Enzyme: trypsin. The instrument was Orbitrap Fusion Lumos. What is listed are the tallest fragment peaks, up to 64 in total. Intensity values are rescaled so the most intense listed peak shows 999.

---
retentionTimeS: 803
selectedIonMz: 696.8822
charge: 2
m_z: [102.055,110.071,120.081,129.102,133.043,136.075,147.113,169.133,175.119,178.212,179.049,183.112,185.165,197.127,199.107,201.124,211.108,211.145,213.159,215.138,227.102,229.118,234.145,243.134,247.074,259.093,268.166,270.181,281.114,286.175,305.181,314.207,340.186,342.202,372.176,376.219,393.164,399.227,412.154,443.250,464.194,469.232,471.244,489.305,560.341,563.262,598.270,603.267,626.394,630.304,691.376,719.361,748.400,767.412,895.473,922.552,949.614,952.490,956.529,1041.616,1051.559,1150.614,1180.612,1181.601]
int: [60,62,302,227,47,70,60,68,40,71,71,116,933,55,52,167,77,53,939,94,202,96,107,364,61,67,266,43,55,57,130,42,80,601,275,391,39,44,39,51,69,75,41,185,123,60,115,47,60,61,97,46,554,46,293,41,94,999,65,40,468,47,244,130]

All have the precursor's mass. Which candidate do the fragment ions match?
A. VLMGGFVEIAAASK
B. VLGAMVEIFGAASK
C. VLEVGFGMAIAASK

C. Matched b and y ions stand at 7 for A, 7 for B and 14 for C.

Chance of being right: 0.99
Marked peaks: 102.055 is immonium E, 120.081 is immonium F, 129.102 is y(1)-H2O+, 147.113 is y(1)+, 185.165 is a(2)+, 201.124 is internal EV-CO, 211.108 is internal EV-H2O, 213.159 is b(2)+, 215.138 is internal LE-CO, 229.118 is internal EV, 234.145 is y(2)+, 243.134 is internal LE, 305.181 is y(3)+, 314.207 is a(3)+, 342.202 is b(3)+, 376.219 is y(4)+, 489.305 is y(5)+, 560.341 is y(6)+, 691.376 is y(7)+, 748.400 is y(8)+, 895.473 is y(9)+, 952.490 is y(10)+, 1051.559 is y(11)+, 1180.612 is y(12)+